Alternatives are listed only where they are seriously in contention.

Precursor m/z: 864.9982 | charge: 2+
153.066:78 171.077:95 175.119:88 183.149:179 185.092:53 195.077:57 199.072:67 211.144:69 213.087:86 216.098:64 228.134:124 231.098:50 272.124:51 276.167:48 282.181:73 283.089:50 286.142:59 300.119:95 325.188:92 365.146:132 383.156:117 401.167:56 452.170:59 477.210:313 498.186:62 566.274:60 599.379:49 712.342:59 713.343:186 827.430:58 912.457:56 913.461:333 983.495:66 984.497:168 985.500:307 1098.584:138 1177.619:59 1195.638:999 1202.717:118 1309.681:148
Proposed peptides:
* ADVQLPVQTLLQLYK (uncertain)
* INGNNKPLLQITFTR (outside chance)
The evidence is split between these peptides.
Peak assignments, taking the likeliest candidate:
m/z 1202.72: y10
m/z 286.14: b3

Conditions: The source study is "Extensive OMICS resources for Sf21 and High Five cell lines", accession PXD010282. Species listed for the study: Spodoptera frugiperda and Trichoplusia ni. Sample details: strain: Sf21; material: cells; extract: tryptic peptides, high pH reversed-phase prefractionated; method: MaxQuant Andromeda peak list, HCD FTMS. The protease here was trypsin. Note that fragments of known charge are reported as if singly charged.